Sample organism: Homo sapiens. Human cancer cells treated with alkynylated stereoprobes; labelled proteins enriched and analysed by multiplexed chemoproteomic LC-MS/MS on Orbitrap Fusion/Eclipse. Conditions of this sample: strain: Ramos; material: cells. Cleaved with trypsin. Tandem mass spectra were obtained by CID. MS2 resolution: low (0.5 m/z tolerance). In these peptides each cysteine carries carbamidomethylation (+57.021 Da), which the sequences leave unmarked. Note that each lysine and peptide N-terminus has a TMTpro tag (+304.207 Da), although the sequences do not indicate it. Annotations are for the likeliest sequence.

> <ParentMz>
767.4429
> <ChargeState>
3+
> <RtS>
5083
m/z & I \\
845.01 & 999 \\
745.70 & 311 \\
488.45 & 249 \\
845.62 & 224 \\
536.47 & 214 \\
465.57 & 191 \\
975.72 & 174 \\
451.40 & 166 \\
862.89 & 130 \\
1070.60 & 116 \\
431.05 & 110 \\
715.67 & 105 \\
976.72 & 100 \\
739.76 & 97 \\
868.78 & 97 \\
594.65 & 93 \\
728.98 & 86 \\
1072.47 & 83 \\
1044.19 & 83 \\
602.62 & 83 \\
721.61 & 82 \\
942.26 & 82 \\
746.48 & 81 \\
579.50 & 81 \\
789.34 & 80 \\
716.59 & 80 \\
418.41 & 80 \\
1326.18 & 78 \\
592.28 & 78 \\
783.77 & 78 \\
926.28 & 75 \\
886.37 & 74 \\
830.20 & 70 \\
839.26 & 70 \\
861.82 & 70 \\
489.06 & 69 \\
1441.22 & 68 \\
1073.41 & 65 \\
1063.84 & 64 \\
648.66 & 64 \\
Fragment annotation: {"451.40": "y1", "579.50": "y2", "431.05": "y5 2+", "975.72": "y6", "488.45": "y6 2+", "594.65": "y8 2+", "728.98": "y11 2+", "942.26": "y15 2+", "418.41": "b1", "602.62": "b3", "715.67": "b4", "861.82": "b14 2+", "976.72": "y6 isotope"}
Interpretation: IIAIEGPDLVN(deam)GSHQK (prob. 0.85); other (prob. 0.15)
PTMs: deamidation on N11
Precursor error: +1.6 ppm
Bond coverage: 9 of 15
Protein match: Serine/threonine-protein kinase haspin (HASPIN, Q8TF76)
Residues: 512-527
Species: Homo sapiens
Observed mass: 2299.307 Da